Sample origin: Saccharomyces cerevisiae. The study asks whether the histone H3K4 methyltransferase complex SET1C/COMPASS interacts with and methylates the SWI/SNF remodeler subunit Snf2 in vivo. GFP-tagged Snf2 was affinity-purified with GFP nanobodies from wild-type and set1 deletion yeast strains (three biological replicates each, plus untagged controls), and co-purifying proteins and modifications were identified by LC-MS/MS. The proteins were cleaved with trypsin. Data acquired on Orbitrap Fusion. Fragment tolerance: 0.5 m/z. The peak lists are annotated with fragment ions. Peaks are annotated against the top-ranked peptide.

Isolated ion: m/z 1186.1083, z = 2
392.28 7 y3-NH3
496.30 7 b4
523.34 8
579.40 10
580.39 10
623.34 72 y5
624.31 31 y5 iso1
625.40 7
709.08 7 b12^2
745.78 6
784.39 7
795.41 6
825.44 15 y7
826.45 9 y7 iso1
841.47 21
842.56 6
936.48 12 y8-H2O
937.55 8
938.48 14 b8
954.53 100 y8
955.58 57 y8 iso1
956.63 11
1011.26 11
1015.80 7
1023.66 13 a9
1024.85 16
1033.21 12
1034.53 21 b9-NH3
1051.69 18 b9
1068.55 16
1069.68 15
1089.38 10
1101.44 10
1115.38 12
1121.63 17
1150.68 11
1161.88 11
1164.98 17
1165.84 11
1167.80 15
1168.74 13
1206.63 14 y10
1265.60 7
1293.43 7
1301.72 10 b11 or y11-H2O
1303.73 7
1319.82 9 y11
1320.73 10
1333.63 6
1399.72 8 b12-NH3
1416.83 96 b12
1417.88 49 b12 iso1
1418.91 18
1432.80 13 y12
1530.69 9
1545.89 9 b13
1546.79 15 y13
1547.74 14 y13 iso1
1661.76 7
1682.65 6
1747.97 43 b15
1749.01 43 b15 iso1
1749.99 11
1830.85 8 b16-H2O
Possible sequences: {"LRPEQLSNIIHDESDTISFR isolated at M+1": "high, 99%"}
Formula: C102H164N30O35 | Calculated monoisotopic mass: 2369.1975 Da | Cleavages seen: 8 of 19 | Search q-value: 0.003 | Residues the ladder does not order: L1-E4, Q5-S7, H11-D12, S14-D15, T16-R20